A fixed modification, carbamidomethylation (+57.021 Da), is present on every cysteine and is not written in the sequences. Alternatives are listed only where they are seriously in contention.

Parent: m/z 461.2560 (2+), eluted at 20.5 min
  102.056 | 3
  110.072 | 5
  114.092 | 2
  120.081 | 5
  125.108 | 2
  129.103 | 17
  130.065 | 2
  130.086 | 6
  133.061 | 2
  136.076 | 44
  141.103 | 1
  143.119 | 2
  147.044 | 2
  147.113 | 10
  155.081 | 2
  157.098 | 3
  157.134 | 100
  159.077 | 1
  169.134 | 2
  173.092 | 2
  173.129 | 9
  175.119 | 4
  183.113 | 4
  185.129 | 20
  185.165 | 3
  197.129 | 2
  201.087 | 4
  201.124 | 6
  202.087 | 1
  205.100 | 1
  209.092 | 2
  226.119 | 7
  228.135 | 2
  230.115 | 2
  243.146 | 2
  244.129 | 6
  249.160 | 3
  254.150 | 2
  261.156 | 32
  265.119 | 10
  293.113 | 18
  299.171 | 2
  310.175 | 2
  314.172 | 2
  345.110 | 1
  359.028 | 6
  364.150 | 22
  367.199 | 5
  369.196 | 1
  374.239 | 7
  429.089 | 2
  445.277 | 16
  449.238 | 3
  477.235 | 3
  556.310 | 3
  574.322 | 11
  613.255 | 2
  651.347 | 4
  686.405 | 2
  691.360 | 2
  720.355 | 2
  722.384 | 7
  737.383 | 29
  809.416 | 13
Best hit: AIYEAINK, 99%
Chemical formula: C42H68N10O13
Mass error: +0.8 ppm
Share of listed intensity explained: 75%
Cleavages seen: 6 of 7
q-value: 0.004
Precursor neutral mass: 920.497 Da
Order not fixed by the main ion series: A1-I2
Peak labels:
102.056	immonium E
129.103	y1-H2O
130.086	y1-NH3
136.076	immonium Y
147.113	y1
157.134	a2
173.092	internal-EA-CO
185.129	b2
201.087	internal-EA
228.135	internal-IN
243.146	y2-H2O
244.129	y2-NH3
261.156	y2
265.119	internal-YE-CO
293.113	internal-YE
299.171	internal-AIN
314.172	internal-EAI
364.150	internal-YEA
369.196	y6 2+
374.239	y3
445.277	y4
449.238	a4
477.235	b4
556.310	y5-H2O
574.322	y5
720.355	y6-NH3
737.383	y6

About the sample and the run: The proteins had been digested by trypsin. Tandem mass spectra were obtained on Q Exactive HF by means of HCD fragmentation.